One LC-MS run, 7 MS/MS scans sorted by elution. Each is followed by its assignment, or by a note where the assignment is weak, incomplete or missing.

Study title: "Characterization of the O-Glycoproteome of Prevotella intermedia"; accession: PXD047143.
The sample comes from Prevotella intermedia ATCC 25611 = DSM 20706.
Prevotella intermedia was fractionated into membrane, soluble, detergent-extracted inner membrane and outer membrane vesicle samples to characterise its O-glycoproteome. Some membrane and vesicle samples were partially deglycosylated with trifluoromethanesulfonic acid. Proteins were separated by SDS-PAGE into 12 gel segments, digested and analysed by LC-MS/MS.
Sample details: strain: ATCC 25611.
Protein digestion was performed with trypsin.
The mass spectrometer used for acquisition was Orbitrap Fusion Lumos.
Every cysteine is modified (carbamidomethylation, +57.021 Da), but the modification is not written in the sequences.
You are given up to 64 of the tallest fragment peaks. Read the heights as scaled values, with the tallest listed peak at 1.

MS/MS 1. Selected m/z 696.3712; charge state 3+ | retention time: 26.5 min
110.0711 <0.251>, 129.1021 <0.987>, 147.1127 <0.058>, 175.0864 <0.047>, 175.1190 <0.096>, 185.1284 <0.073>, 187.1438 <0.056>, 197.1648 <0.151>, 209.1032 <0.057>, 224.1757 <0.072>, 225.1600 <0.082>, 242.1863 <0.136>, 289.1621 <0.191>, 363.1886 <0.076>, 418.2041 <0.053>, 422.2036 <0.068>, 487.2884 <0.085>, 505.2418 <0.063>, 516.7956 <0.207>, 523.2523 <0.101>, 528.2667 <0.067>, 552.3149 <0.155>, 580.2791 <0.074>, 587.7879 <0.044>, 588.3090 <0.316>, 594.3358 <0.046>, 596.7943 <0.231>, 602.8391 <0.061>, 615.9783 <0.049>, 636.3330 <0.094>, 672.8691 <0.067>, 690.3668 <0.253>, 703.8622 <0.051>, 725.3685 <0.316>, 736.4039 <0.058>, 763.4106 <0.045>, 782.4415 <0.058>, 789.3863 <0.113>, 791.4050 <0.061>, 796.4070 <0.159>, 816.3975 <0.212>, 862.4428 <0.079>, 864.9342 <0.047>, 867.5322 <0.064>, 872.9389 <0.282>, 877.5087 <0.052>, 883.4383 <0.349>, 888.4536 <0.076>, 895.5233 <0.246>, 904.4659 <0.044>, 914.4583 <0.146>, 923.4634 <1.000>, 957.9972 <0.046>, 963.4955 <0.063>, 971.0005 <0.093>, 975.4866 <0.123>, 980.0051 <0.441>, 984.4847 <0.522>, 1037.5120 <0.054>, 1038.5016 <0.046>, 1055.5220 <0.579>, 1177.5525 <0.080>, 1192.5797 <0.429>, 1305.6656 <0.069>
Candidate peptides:
- KLTLD(-h2o)GATIHATSAHGLENR (85%)
Modified residues: dehydration on D5
Precursor mass error: -0.1 ppm
Bond coverage: 16 of 19
Neutral mass: 2086.092 Da
Residues whose order the peaks leave open: D5-A7, G16-L17
Fragment matches: 175.1190 (y1 +R), 289.1621 (y2 +N), 418.2041 (y3 +E), 588.3090 (y5 +GL), 725.3685 (y6 +H), 363.1886 (y6(2+)), 796.4070 (y7 +A), 883.4383 (y8 +S), 984.4847 (y9 +T), 1055.5220 (y10 +A), 528.2667 (y10(2+)), 1192.5797 (y11 +H), 596.7943 (y11(2+)), 1305.6656 (y12 +I), 703.8622 (y13(2+) +T), 816.3975 (y16(2+) +D(-h2o)GA), 872.9389 (y17(2+) +L), 923.4634 (y18(2+) +T), 615.9783 (y18(3+)), 980.0051 (y19(2+) +L), 242.1863 (b2 +KL), 782.4415 (b8), 895.5233 (b9 +I), 516.7956 (b10(2+) +H), 552.3149 (b11(2+) +A), 602.8391 (b12(2+) +T), 1037.5120 (y10-H2O), 1038.5016 (y10-NH3), 587.7879 (y11-H2O(2+)), 914.4583 (y18-H2O(2+)), 971.0005 (y19-H2O(2+)), 224.1757 (b2-H2O), 225.1600 (b2-NH3), 877.5087 (b9-H2O), 672.8691 (b14-H2O(2+)), 867.5322 (a9), 690.3668 (precursor-H2O(3+)), 209.1032 (HA internal), 110.0711 (H immonium)

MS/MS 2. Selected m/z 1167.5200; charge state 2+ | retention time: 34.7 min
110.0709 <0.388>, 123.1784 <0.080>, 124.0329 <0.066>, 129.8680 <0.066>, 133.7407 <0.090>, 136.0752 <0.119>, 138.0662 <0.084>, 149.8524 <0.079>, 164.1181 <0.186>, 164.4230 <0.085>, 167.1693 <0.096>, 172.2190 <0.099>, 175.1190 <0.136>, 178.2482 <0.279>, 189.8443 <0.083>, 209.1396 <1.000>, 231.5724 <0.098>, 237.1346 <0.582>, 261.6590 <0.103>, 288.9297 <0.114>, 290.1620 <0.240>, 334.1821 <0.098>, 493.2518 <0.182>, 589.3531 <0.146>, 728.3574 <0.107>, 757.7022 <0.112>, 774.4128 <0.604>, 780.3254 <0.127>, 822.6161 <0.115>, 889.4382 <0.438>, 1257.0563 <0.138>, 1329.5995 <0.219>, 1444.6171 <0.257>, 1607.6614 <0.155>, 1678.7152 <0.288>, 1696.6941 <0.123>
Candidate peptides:
- HVAGQYAYDN(-nh3)LDDDGEAQTLR (35%)
Neutral mass: 2333.025 Da
Fragment matches: 175.1190 (y1 +R), 774.4128 (y7), 889.4382 (y8 +D), 1329.5995 (y12), 1444.6171 (y13 +D), 1678.7152 (y15 +AY), 237.1346 (b2 +HV), 493.2518 (b5 +AGQ), 290.1620 (b3-H2O), 209.1396 (a2), 110.0709 (H immonium), 136.0752 (Y immonium)

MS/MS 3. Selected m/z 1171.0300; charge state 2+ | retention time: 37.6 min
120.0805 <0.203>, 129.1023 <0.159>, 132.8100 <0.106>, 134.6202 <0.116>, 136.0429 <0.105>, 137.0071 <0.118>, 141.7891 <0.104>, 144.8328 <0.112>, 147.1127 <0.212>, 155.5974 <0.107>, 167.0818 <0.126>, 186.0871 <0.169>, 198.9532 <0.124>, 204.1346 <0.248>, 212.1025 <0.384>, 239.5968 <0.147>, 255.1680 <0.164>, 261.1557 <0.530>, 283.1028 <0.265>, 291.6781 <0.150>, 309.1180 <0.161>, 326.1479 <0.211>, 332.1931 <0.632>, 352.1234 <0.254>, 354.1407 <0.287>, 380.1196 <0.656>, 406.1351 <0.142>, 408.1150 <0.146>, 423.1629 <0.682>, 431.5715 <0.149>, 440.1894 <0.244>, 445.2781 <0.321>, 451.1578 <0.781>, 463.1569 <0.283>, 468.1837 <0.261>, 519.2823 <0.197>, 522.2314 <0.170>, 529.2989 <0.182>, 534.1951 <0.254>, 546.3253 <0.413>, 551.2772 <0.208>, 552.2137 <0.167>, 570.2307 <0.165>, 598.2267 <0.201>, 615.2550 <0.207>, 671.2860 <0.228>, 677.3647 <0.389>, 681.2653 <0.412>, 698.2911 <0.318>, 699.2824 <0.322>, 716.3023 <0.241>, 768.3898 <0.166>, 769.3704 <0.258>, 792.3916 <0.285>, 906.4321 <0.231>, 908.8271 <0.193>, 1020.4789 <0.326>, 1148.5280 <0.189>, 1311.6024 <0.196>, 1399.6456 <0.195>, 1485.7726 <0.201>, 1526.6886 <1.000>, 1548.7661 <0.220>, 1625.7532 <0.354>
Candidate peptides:
- NAN(-nh3)GGAFTVGASYQNNDMTIANK (65%)
- N(-nh3)ANGGAFTVGASYQNNDMTIANK (5%)
The site of the modification is ambiguous.
Neutral mass: 2340.045 Da
Fragment matches (top candidate): 147.1127 (y1 +K), 261.1557 (y2 +N), 332.1931 (y3 +A), 445.2781 (y4 +I), 546.3253 (y5 +T), 677.3647 (y6 +M), 792.3916 (y7 +D), 906.4321 (y8 +N), 1020.4789 (y9 +N), 1148.5280 (y10 +Q), 1311.6024 (y11 +Y), 1526.6886 (y14 +GAS), 1625.7532 (y15 +V), 186.0871 (b2 +NA), 283.1028 (b3 +N(-nh3)), 468.1837 (b6 +GGA), 615.2550 (b7 +F), 716.3023 (b8 +T), 129.1023 (y1-H2O), 529.2989 (y5-NH3), 380.1196 (b5-NH3), 451.1578 (b6-NH3), 598.2267 (b7-NH3), 698.2911 (b8-H2O), 440.1894 (a6), 120.0805 (F immonium)

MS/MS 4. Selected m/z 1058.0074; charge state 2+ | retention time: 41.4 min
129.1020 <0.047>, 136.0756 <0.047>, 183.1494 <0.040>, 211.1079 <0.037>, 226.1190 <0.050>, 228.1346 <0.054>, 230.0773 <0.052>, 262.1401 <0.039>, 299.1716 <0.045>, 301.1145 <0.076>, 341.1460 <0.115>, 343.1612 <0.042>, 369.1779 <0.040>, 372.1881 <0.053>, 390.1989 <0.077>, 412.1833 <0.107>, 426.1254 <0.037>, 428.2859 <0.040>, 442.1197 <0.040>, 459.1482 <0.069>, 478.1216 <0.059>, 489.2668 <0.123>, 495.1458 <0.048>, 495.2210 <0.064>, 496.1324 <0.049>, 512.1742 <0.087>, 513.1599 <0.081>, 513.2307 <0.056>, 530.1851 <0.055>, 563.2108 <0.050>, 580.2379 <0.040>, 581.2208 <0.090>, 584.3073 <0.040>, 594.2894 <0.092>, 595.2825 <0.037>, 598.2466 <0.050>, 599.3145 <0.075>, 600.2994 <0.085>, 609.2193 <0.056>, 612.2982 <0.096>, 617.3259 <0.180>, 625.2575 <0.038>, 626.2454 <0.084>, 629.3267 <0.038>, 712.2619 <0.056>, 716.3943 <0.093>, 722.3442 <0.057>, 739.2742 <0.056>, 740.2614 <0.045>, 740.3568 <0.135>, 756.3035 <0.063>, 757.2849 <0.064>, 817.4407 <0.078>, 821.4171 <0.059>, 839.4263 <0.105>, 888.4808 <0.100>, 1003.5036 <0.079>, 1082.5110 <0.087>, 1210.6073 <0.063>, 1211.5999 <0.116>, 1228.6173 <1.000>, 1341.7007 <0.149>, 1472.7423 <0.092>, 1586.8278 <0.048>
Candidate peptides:
- NDNN(deam)ALMIPQDATVQVQDK (60%)
- NDN(deam)NALMIPQDATVQVQDK (35%)
The site of the modification is ambiguous.
Neutral mass: 2114.000 Da
Fragment matches (top candidate): 262.1401 (y2 +DK), 390.1989 (y3 +Q), 489.2668 (y4 +V), 617.3259 (y5 +Q), 716.3943 (y6 +V), 817.4407 (y7 +T), 888.4808 (y8 +A), 1003.5036 (y9 +D), 1228.6173 (y11 +PQ), 1341.7007 (y12 +I), 1472.7423 (y13 +M), 230.0773 (b2 +ND), 459.1482 (b4 +NN(deam)), 530.1851 (b5 +A), 129.1020 (y1-H2O), 372.1881 (y3-H2O), 599.3145 (y5-H2O), 600.2994 (y5-NH3), 1210.6073 (y11-H2O), 1211.5999 (y11-NH3), 442.1197 (b4-NH3), 512.1742 (b5-H2O), 513.1599 (b5-NH3), 625.2575 (b6-H2O), 626.2454 (b6-NH3), 756.3035 (b7-H2O), 757.2849 (b7-NH3), 226.1190 (PQ internal), 228.1346 (VQ internal), 301.1145 (NN(deam)A internal), 341.1460 (PQD internal), 343.1612 (VQD internal), 412.1833 (PQDA internal), 513.2307 (PQDAT internal), 612.2982 (PQDATV internal)

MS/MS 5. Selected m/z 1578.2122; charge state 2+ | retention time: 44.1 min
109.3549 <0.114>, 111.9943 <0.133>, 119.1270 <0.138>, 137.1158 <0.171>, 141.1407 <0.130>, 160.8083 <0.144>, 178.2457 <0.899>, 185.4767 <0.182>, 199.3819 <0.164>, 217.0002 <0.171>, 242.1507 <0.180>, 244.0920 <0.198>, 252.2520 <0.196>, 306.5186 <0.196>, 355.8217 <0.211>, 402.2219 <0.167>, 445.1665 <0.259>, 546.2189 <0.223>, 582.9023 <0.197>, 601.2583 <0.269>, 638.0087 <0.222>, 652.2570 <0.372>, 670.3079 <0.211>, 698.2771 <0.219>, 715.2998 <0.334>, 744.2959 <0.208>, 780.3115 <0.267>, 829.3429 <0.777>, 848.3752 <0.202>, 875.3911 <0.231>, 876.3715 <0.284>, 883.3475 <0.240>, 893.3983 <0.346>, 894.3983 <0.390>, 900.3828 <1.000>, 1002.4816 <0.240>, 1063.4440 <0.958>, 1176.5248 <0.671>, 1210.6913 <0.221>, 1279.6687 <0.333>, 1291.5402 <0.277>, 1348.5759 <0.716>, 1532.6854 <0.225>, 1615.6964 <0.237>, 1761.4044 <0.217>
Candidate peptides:
- FSTSNDQIISPASQM(ox)ALGDIYANNN(-nh3)QNDK (15%)
- FSTSNDQIISPASQM(ox)ALGDIYANNNQN(-nh3)DK (15%)
The site of the modification is ambiguous.
Neutral mass: 3154.410 Da
Fragment matches (top candidate): 601.2583 (y5), 715.2998 (y6 +N), 829.3429 (y7 +N), 900.3828 (y8 +A), 1063.4440 (y9 +Y), 1176.5248 (y10 +I), 1348.5759 (y12 +GD), 1532.6854 (y14 +AL), 652.2570 (b6), 780.3115 (b7 +Q), 893.3983 (b8 +I), 698.2771 (y6-NH3), 883.3475 (y8-NH3), 875.3911 (b8-H2O), 876.3715 (b8-NH3), 242.1507 (QI internal), 244.0920 (DQ internal), 445.1665 (SNDQ internal), 894.3983 (b8+i)

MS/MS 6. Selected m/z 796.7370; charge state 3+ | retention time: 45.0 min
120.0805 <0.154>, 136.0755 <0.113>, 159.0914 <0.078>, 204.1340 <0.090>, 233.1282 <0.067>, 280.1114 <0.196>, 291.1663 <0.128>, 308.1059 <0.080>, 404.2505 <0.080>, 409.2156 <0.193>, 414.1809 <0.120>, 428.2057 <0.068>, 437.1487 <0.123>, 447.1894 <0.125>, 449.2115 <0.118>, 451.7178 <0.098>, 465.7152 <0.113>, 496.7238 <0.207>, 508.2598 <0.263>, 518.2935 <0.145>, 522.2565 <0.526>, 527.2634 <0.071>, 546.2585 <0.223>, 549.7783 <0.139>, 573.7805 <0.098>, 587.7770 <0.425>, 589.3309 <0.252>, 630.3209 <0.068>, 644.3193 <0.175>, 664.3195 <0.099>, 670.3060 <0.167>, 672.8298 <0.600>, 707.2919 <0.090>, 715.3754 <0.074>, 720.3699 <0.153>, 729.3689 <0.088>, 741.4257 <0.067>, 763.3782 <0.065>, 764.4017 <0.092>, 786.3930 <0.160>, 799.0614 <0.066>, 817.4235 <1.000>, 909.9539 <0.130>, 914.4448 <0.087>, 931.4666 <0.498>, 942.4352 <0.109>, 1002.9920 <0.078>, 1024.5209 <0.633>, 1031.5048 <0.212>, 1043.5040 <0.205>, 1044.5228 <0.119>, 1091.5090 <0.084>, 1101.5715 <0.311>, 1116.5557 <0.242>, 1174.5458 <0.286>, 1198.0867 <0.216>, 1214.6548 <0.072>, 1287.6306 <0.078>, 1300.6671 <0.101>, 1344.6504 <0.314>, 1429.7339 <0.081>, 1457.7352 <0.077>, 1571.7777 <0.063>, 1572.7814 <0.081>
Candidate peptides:
- FN(deam)NHRPYLMLGINPMANLSGK (60%)
- FNN(deam)HRPYLMLGINPMANLSGK (35%)
The site of the modification is ambiguous.
Neutral mass: 2387.189 Da
Fragment matches (top candidate): 204.1340 (y2 +GK), 291.1663 (y3 +S), 404.2505 (y4 +L), 518.2935 (y5 +N), 589.3309 (y6 +A), 720.3699 (y7 +M), 817.4235 (y8 +P), 409.2156 (y8(2+)), 931.4666 (y9 +N), 1101.5715 (y11 +GI), 1214.6548 (y12 +L), 670.3060 (b5), 465.7152 (b7(2+) +PY), 1043.5040 (b8 +L), 522.2565 (b8(2+)), 1174.5458 (b9 +M), 587.7770 (b9(2+)), 1287.6306 (b10 +L), 644.3193 (b10(2+)), 1344.6504 (b11 +G), 672.8298 (b11(2+)), 1457.7352 (b12 +I), 729.3689 (b12(2+)), 1571.7777 (b13 +N), 786.3930 (b13(2+)), 914.4448 (y9-NH3), 664.3195 (b11-NH3(2+)), 1429.7339 (a12), 414.1809 (NPMA internal), 527.2634 (PMANL internal), 120.0805 (F immonium), 136.0755 (Y immonium), 1572.7814 (b13+i)

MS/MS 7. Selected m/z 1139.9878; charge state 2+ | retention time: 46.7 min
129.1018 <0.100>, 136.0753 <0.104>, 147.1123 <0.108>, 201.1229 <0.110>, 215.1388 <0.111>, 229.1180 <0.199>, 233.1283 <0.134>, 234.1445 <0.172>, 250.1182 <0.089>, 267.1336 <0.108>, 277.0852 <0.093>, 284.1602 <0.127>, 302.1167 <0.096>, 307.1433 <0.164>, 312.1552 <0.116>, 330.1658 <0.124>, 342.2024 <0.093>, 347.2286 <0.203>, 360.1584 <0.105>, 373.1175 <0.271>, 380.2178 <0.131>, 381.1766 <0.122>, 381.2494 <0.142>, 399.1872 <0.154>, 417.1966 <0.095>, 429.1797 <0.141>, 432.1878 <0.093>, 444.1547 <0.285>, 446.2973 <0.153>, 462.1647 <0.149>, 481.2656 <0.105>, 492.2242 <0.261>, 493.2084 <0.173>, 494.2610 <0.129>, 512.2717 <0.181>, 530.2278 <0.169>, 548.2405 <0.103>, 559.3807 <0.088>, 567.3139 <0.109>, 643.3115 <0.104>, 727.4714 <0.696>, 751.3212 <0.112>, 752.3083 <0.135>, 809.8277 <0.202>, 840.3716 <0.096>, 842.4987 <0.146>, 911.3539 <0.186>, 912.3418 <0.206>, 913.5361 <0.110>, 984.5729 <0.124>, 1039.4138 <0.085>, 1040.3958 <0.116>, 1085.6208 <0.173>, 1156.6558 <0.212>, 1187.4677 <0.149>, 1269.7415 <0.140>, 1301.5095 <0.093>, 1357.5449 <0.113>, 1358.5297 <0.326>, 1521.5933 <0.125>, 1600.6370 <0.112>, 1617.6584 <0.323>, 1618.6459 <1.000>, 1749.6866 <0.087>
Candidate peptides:
- LDLTSMPYGNFQ(deam)CCVGQCK (65%)
- LDLTSMPYGNFQCCVGQ(deam)CK (25%)
- LDLTSMPYGN(deam)FQCCVGQCK (5%)
The site of the modification is ambiguous.
Taxon: Prevotella intermedia
Neutral mass: 2277.961 Da
Fragment matches (top candidate): 147.1123 (y1 +K), 307.1433 (y2 +C), 492.2242 (y4 +GQ), 751.3212 (y6 +CV), 911.3539 (y7 +C), 1040.3958 (y8 +Q(deam)), 1187.4677 (y9 +F), 1301.5095 (y10 +N), 1358.5297 (y11 +G), 1521.5933 (y12 +Y), 1618.6459 (y13 +P), 809.8277 (y13(2+)), 1749.6866 (y14 +M), 229.1180 (b2 +LD), 342.2024 (b3 +L), 129.1018 (y1-H2O), 512.2717 (b5-H2O), 643.3115 (b6-H2O), 201.1229 (a2), 312.1552 (DLT-H2O internal), 330.1658 (DLT internal), 417.1966 (DLTS internal), 432.1878 (PYGN internal), 136.0753 (Y immonium)